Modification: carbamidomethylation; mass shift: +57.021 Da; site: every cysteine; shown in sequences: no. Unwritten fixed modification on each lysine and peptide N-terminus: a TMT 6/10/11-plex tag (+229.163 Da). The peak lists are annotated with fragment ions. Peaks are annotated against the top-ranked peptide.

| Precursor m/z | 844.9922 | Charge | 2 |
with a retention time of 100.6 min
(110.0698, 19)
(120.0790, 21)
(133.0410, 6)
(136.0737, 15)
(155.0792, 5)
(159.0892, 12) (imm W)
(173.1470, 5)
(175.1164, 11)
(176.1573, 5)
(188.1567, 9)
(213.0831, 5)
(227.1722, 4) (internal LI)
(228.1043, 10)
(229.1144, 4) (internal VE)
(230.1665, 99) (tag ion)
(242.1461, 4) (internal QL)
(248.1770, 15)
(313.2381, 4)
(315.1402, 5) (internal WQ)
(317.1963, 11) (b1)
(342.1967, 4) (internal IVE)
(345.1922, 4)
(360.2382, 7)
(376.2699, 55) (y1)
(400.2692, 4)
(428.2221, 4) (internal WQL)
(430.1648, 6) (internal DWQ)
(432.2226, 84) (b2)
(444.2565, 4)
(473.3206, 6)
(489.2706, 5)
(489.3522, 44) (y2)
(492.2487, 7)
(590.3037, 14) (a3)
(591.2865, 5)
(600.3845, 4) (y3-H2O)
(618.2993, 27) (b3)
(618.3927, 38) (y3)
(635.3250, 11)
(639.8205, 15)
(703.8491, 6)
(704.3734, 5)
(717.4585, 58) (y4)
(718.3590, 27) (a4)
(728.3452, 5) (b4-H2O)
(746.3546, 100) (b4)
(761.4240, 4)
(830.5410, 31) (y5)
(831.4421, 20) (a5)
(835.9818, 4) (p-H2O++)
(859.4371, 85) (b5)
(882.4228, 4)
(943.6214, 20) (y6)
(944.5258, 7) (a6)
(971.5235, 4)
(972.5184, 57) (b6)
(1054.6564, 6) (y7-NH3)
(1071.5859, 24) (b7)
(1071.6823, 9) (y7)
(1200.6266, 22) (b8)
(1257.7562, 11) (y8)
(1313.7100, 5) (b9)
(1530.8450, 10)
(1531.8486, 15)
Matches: {"SDWQLIVELK": "99%"}
Cleavages seen: 9 of 9
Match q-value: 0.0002
Taxon: Mus musculus
Measured neutral mass: 1687.970 Da
Order not shown by the fragments: none

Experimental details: The biological source of the sample is Mus musculus. Sample conditions: run type: fraction series; material: striatum; mixed conditions: vehicle + L-dopa and sitagliptin + L-dopa; fraction: fraction 09. Enzyme used for proteolysis: trypsin. Measured on Orbitrap Exploris 240 (HCD).